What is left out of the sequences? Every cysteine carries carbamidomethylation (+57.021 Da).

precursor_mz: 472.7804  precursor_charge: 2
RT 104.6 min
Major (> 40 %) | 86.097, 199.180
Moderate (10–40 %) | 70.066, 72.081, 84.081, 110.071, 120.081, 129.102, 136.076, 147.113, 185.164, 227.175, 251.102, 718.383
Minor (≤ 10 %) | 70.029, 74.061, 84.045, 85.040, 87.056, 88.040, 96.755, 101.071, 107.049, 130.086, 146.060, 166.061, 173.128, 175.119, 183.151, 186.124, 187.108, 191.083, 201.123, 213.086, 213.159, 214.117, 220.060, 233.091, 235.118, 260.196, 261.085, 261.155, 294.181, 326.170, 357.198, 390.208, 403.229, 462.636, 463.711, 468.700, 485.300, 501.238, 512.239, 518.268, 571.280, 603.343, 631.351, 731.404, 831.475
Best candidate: LLSLQNTR
Chance of being right: 0.99
Could also be: none found
Mods: none; Molecular formula: C40H73N13O13; Calculated mass: 943.5451 Da; Precursor error: +1.2 ppm; Bonds covered: 6 of 7; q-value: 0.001; Order not shown by the fragments: N6-T7
Matched peaks: 74.061 (T immonium) | 84.045 (Q-NH3 immonium) | 86.097 (L/I immonium) | 87.056 (N immonium) | 101.071 (Q immonium) | 173.128 (int LS-CO) | 175.119 (y1) | 199.180 (a2) | 201.123 (int LS) | 227.175 (b2) | 390.208 (y3) | 501.238 (y4-NH3) | 518.268 (y4) | 631.351 (y5) | 718.383 (y6) | 831.475 (y7)

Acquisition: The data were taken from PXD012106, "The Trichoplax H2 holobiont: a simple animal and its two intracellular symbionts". The sample was obtained from Trichoplax sp. H2. Experimental condition: material: whole animals. Protein digestion was performed with trypsin. MS2 spectra: HCD, acquired on Q Exactive.